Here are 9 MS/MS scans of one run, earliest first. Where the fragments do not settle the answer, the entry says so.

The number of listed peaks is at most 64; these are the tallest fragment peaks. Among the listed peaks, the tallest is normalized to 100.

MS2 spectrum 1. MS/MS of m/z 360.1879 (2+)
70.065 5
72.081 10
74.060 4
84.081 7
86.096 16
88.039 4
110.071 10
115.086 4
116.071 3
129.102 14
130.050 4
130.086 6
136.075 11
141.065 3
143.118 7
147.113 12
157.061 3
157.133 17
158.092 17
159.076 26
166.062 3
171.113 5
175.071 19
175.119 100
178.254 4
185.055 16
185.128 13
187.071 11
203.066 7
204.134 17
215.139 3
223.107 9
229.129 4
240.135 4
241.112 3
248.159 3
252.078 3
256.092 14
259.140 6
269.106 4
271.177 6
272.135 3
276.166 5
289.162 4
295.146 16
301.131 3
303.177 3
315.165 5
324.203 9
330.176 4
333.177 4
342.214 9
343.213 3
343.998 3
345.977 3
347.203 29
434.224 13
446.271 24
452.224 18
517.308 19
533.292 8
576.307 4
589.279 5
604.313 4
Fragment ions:
  175.119 y1+
  347.203 y3+
  159.076 internal-SA
  446.271 y4+
  517.308 y5+
  175.071 a2+
  158.092 y1-NH3+
  185.055 b2-H2O+
  256.092 b3-H2O+
  72.081 immonium V
  203.066 b2+
  143.118 internal-AV-CO
  259.140 y2-NH3+
  171.113 internal-AV
  276.166 y2+
  74.060 immonium T
  88.039 a1+
  330.176 y3-NH3+
  141.065 internal-SA-H2O
Peptide: DSAVATR (secure, 98%)
Elemental formula: C28H50N10O12 | Calculated mass: 718.3610 Da

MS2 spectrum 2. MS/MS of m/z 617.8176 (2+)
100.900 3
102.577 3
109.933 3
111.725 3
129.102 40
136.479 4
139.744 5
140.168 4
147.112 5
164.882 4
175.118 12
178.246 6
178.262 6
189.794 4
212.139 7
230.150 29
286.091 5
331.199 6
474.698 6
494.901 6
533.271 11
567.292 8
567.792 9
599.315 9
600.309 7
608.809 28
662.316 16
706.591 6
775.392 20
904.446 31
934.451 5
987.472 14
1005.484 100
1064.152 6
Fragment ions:
  1005.484 y8+
  904.446 y7+
  230.150 b2+
  608.809 parent-H2O++
  775.392 y6+
  662.316 y5+
  987.472 y8-H2O+
  175.118 y1+
  533.271 y4+
  567.792 y9++ M+1
  567.292 y9++
  212.139 b2-H2O+
  331.199 b3+
Peptide: TKTELEETQR (secure, 99%)
Elemental formula: C50H87N15O21 | Calculated mass: 1233.6201 Da

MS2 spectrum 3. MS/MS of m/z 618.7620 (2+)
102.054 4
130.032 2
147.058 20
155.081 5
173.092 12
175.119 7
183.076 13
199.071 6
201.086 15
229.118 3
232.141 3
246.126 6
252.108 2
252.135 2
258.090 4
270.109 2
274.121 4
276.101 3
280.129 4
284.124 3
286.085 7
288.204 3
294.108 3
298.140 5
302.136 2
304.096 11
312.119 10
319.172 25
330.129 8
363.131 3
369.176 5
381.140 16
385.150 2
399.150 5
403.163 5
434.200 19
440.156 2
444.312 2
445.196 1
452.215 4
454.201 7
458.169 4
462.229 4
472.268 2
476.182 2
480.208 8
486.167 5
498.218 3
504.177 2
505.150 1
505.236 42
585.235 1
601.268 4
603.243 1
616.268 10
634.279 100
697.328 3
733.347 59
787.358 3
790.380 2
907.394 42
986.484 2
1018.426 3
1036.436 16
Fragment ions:
  634.279 y6+
  733.347 y7+
  907.394 y8+
  505.236 y5+
  319.172 y3+
  434.200 y4+
  1036.436 y9+
  201.086 b2+
  183.076 b2-H2O+
  173.092 a2+
  304.096 internal-EC[+71.0371]
  616.268 y6-H2O+
  312.119 b3-H2O+
  330.129 b3+
  175.119 y1+
  286.085 internal-EC[+71.0371]-H2O
  454.201 y8++
  246.126 internal-C[+71.0371]V-CO
  486.167 b4-H2O+
  403.163 internal-EC[+71.0371]V
  102.054 a1+
  274.121 internal-C[+71.0371]V
  232.141 y2+
  276.101 internal-EC[+71.0371]-CO
  229.118 internal-VE
  1018.426 y9-H2O+
  504.177 b4+
  302.136 a3+
  476.182 a4+
  585.235 b5-H2O+
  603.243 b5+
  445.196 y8-H2O++
Peptide: EAEC[+71.0371]VEADSGR (probable, 90%)

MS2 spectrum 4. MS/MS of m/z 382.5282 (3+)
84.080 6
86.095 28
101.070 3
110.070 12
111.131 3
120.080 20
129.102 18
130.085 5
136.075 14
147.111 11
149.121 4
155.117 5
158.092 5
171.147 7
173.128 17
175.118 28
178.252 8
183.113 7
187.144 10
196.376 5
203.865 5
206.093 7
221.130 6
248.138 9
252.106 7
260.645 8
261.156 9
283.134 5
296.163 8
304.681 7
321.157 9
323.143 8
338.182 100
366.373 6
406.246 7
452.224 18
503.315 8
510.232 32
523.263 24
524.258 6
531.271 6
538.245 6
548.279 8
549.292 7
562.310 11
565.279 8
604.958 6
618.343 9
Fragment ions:
  338.182 b3+
  510.232 y4+
  86.095 immonium L/I
  175.118 y1+
  523.263 b5+
  452.224 b4+
  173.128 a2+
  136.075 immonium Y
  110.070 immonium H
  321.157 y2-NH3+
  618.343 b6-H2O+
  323.143 internal-HNA
  183.113 b2-H2O+
  158.092 y1-NH3+
Peptide: SIHNAIGDYR (secure, 99%)
Elemental formula: C49H76N16O16 | Calculated mass: 1144.5625 Da

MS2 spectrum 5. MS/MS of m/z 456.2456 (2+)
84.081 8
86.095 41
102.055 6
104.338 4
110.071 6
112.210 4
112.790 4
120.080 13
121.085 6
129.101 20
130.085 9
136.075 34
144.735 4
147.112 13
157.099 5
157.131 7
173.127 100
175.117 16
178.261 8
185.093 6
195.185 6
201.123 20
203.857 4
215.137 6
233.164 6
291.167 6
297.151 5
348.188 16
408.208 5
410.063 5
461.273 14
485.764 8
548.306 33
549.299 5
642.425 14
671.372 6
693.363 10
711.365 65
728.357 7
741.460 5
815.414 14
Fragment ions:
  173.127 a2+
  711.365 y7+
  86.095 immonium L/I
  136.075 immonium Y
  548.306 y6+
  201.123 b2+
  129.101 y1-H2O+
  348.188 y4+
  461.273 y5+
  147.112 y1+
  693.363 y7-H2O+
  130.085 y1-NH3+
  84.081 immonium K-NH3
  291.167 y3+
Peptide: SLYSLGGSK (secure, 99%)
Elemental formula: C40H66N10O14 | Calculated mass: 910.4760 Da

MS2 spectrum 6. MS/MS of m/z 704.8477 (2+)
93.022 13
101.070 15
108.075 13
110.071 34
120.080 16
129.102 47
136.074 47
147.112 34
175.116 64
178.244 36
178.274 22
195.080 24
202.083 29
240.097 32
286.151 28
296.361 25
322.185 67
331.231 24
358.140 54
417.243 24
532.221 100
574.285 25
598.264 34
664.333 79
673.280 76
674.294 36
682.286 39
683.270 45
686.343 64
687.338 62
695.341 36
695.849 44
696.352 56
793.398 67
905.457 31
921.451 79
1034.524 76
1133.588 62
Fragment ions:
  664.333 y5+
  921.451 y7+
  1034.524 y8+
  322.185 y2+
  793.398 y6+
  175.116 y1+
  1133.588 y9+
  696.352 parent-H2O++ M+1
  358.140 b3-NH3+
  695.849 parent-H2O++
  120.080 immonium F
  101.070 a1+
Peptide: QM[Oxidation]VIQEVQDFR (secure, 99%)
Elemental formula: C60H97N17O20S | Calculated mass: 1407.6816 Da

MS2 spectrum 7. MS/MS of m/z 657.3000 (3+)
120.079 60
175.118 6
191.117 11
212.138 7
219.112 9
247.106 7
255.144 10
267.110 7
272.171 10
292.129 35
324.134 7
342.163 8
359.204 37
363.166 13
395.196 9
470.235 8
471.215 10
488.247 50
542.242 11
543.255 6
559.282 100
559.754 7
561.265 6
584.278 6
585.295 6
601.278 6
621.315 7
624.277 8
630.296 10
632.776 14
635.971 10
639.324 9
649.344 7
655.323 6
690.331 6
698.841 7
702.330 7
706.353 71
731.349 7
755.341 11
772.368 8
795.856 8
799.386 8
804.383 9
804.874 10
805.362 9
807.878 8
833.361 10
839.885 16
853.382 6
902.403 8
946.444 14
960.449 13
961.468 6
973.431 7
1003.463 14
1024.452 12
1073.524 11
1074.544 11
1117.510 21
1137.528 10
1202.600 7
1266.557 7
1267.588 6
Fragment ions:
  559.282 y5+
  706.353 y6+
  120.079 immonium F
  488.247 y4+
  359.204 y3+
  292.129 b3+
  1117.510 b11+
  839.885 y15++
  946.444 b9+
  1003.463 b10+
  632.776 b12++
  960.449 y9-CH4SO+
  363.166 b4+
  1024.452 y9+
  191.117 internal-FA-CO
  272.171 y2+
  471.215 y4-NH3+
  833.361 b8+
  1137.528 y10+
  255.144 y2-NH3+
  635.971 parent-CH4SO+++
  805.362 a8+
  219.112 internal-FA
  795.856 y14-NH3++
  470.235 y4-H2O+
  702.330 y12++
  267.110 internal-HE
  175.118 y1+
  853.382 y7+
Peptide: SGFAFGHELGNM[Oxidation]FAESPR (secure, 99%)
Elemental formula: C87H124N24O27S | Calculated mass: 1968.8788 Da

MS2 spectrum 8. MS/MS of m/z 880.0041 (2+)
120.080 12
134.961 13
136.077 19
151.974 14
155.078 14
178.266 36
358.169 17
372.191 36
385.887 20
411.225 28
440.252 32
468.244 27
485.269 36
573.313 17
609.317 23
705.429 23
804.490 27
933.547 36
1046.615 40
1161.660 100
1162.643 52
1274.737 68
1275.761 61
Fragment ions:
  1161.660 y10+
  1274.737 y11+
  1046.615 y9+
  485.269 b5+
  372.191 b4+
  933.547 y8+
  804.490 y7+
  468.244 b5-NH3+
  705.429 y6+
  120.080 immonium F
Peptide: IGSNLLDLEVVQFAIK (probable, 90%)
Elemental formula: C81H135N19O24 | Calculated mass: 1757.9927 Da

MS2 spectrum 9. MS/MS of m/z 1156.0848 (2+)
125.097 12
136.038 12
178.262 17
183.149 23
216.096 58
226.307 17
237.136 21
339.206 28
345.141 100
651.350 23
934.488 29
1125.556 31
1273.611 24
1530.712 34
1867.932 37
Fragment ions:
  345.141 b3+
  216.096 b2+
  1867.932 y16+
  1125.556 y9+
  934.488 y16++
Peptide: TNEVPLQGSIFNFNVLDEFK (uncertain, 60%)

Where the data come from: Conditions of this sample: organism: Saccharomyces cerevisiae. Peptides were produced with trypsin as the protease. The fragmentation method was HCD.